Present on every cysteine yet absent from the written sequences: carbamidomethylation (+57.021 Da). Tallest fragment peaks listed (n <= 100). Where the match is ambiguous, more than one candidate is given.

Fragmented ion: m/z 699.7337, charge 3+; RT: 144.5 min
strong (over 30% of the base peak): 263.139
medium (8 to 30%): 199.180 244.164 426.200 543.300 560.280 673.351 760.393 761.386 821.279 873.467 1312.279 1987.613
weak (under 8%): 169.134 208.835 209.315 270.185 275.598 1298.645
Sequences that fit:
  LLSPLSVATALSALSLGAEQR (uncertain, 60%)
Assigned peaks: y5 560.280; y6 673.351; y7 760.393; y8 873.467; a2 199.180

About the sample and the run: Origin (species): Homo sapiens. The sample: material: retinal pigment epithelium, organelle-enriched fraction; clinical group: no AMD (Minnesota Grading System stage 1). Digestion of the proteins employed trypsin. The peptides were measured on Orbitrap Fusion Lumos.